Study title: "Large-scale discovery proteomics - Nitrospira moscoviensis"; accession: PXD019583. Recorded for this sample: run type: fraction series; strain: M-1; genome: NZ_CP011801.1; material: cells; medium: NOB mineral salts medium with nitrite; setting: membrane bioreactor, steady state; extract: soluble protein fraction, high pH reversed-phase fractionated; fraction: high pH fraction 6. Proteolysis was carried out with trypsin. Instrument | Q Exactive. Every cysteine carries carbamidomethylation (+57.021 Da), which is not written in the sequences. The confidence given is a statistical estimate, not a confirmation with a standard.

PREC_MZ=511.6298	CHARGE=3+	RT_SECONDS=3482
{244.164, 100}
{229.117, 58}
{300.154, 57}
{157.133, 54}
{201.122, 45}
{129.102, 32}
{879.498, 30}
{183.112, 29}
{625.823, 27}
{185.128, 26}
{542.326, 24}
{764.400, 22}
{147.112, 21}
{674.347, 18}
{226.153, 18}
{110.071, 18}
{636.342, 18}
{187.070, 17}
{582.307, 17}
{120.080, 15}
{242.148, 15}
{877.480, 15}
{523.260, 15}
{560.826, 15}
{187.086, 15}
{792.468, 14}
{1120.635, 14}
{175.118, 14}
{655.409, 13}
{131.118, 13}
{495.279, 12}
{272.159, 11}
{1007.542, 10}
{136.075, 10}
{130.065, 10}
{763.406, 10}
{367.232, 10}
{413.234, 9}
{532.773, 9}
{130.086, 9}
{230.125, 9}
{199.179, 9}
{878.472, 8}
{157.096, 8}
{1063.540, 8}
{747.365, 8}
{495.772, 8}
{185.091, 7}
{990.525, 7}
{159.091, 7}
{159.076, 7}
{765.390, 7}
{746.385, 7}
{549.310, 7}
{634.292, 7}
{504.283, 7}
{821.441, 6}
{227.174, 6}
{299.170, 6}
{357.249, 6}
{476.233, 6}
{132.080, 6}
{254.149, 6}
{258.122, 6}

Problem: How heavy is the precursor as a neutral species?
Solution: By the relation M = (m/z − 1.00728) × 3, M is 1531.868 Da.

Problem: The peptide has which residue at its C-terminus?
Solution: Lysine, symbol K.

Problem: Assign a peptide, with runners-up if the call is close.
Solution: {"IDAILQSHLGQLPK": "99%"}

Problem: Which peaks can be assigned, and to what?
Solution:
| m/z | ion |
|---|---|
| 244.16 | y2 |
| 229.12 | b2 |
| 300.15 | b3 |
| 157.13 | int AI-CO |
| 201.12 | a2 |
| 129.10 | y1-H2O |
| 879.50 | y8 |
| 185.13 | int AI |
| 542.33 | y5 |
| 147.11 | y1 |
| 226.15 | y2-H2O |
| 110.07 | immonium H |
| 187.07 | int DA |
| 242.15 | int LQ |
| 560.83 | y10 2+ |
| 792.47 | y7 |
| 1120.64 | y10 |
| 655.41 | y6 |
| 495.28 | y9-H2O 2+ |
| 272.16 | a3 |
| 413.23 | b4 |
| 130.09 | y1-NH3 |
| 199.18 | int IL-CO |
| 878.47 | b8 |
| 495.77 | y9-NH3 2+ |
| 990.53 | y9-NH3 |
| 159.08 | int DA-CO |
| 504.28 | y9 2+ |
| 227.17 | int IL |
| 299.17 | int LGQ |
| 357.25 | y3 |

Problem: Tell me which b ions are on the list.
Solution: b2, b3, b4 and b8.

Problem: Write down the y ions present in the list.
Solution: y1, y2, y3, y5, y6, y7, y8, y9 and y10.

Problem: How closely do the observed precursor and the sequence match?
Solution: The expected m/z is 511.6314, making the error -3.0 ppm.

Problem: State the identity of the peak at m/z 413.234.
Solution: The ion b4 gives the peak at m/z 413.234; it corresponds to the first 4 residues (IDAI), charge 1+.